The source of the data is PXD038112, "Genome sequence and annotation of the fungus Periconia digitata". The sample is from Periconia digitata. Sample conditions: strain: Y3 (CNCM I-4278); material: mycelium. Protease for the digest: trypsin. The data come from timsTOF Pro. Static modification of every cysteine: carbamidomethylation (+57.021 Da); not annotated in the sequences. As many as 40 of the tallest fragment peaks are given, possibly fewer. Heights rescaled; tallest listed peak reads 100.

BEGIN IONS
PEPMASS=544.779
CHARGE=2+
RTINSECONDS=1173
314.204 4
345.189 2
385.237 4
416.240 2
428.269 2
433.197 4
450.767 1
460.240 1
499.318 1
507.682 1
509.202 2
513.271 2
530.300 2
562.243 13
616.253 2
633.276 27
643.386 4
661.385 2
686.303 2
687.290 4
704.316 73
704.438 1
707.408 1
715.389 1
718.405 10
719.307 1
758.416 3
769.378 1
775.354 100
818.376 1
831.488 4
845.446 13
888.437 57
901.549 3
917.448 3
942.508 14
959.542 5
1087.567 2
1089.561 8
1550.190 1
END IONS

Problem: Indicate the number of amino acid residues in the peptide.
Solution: The peptide has 10 residues.

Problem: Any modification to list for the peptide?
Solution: No, there is none to report.

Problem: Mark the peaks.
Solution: 433.197 is y3; 562.243 is y4; 633.276 is y5; 704.316 is y6; 775.354 is y7; 888.437 is y8; 314.204 is b3; 385.237 is b4; 616.253 is y5-NH3; 686.303 is y6-H2O; 687.290 is y6-NH3

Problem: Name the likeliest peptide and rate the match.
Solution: {"SLLAAAEEER": "99%"}